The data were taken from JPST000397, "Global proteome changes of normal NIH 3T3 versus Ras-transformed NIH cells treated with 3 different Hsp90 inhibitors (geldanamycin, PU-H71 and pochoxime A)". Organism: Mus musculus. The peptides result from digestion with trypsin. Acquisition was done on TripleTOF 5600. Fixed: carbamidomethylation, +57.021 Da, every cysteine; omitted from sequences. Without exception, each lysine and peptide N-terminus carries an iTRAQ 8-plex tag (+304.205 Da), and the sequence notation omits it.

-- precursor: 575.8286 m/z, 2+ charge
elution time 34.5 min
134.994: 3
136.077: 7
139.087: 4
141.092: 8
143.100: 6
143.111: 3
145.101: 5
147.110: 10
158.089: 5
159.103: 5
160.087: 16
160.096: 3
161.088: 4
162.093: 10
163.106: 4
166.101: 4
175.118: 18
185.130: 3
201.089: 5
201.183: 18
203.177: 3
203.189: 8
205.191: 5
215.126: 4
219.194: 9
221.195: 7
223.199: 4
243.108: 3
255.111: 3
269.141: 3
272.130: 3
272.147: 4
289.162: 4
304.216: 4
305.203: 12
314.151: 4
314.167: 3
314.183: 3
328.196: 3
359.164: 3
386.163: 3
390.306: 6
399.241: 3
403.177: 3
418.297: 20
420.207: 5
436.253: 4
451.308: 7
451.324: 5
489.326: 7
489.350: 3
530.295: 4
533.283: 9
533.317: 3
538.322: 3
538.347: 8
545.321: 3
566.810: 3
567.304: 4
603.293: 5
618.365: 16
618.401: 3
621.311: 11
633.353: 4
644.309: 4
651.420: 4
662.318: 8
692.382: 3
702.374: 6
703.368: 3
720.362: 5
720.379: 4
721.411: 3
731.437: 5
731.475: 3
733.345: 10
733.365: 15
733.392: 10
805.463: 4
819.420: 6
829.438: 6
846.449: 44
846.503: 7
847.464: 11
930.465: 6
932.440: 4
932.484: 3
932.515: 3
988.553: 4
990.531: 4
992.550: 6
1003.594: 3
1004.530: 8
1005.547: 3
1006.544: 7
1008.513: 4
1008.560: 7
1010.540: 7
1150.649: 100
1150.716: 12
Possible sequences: {"LAEIMNR": 0.99}
Elemental formula: C42[13C]7H87N14[15N]O14S | Mass error: -4.9 ppm | Matched intensity: 32% | Cleavages seen: 6 of 6 | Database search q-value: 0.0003 | Stretches of unproven order: none
Fragment annotation: 158.089: y(1)-NH3, 175.118: y(1), 272.130: y(2)-NH3, 289.162: y(2), 390.306: a(1), 403.177: y(3)-NH3, 418.297: b(1), 420.207: y(3), 489.326: b(2), 533.283: y(4), 567.304: p-NH3++, 618.365: b(3), 644.309: y(5)-H2O, 662.318: y(5), 733.365: y(6), 1150.649: p